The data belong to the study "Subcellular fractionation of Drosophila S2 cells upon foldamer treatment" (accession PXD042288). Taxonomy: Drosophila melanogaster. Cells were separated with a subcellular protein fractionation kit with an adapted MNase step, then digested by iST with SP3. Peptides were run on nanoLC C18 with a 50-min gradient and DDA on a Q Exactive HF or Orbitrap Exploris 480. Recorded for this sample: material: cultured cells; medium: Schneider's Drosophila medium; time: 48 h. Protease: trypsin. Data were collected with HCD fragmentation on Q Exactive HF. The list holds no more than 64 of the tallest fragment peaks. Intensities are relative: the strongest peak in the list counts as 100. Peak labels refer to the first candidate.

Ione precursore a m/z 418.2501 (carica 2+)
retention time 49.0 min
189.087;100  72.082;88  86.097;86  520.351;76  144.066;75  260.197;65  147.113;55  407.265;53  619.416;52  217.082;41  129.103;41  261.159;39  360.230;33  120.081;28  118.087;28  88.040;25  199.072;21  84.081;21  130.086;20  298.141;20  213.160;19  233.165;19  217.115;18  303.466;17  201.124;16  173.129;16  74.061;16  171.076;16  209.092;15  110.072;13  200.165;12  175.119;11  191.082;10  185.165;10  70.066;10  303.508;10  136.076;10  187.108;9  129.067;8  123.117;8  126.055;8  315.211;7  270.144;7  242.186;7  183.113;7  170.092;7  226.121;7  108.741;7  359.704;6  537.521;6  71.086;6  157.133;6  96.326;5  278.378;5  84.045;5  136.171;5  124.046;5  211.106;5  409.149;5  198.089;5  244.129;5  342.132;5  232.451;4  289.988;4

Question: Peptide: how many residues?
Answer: 7 residues.

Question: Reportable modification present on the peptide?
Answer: No.

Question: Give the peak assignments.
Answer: y1 at 147.113, y2 at 260.197, y3 at 407.265, y4 at 520.351, y5 at 619.416, b2 at 217.082, y1-H2O at 129.103, y1-NH3 at 130.086, y2-H2O at 242.186, b2-H2O at 199.072, b3-H2O at 298.141, a1 at 88.040, a2 at 189.087, int. TV-CO at 173.129, int. TV-H2O at 183.113, int. VL-CO at 185.165, int. TV at 201.124, int. VL at 213.160, int. LF-CO at 233.165, int. LF at 261.159, int. VLF at 360.230, imm(V) at 72.082, imm(T) at 74.061, imm(K-NH3) at 84.081, imm(L/I) at 86.097, imm(F) at 120.081

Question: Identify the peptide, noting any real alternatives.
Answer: DTVLFLK
Confidence in the match: very high

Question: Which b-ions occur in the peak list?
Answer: b2.

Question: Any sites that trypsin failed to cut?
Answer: Missed sites: 0.

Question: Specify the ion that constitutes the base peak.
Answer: The ion observed at m/z 189.087 is a2. It represents the first 2 residues (DT), charge 1+, minus CO.